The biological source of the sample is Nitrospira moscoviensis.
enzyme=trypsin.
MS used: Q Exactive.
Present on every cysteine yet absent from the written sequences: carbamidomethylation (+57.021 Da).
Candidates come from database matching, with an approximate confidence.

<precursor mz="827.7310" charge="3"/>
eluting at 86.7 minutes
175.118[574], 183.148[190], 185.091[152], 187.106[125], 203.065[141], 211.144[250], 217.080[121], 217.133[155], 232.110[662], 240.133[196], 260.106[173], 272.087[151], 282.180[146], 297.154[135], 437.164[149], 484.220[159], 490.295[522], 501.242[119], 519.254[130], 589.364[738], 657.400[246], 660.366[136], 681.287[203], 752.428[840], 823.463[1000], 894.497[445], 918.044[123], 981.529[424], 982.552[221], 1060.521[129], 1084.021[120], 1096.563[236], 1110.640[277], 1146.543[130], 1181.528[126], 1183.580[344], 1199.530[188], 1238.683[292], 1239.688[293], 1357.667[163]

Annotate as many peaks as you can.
{"y1": 175.118, "y4": 490.295, "y5": 589.364, "y6": 752.428, "y7": 823.463, "y8": 894.497, "y9": 981.529, "y10": 1096.563, "y11": 1183.580, "b4": 519.254, "b10": 1199.530, "b2-H2O": 240.133, "b4-H2O": 501.242, "b10-H2O": 1181.528, "VS internal": 187.106, "SD internal": 203.065, "TD internal": 217.080, "GYTD internal": 437.164, "PFGYTD internal": 681.287}

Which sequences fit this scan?
EKFNPFGYTDVSDSAAYVTTLR
Est. probability: 99%

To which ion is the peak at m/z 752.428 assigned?
m/z: 752.428 | Ion: y6 | Description: the last 6 residues (YVTTLR), charge 1+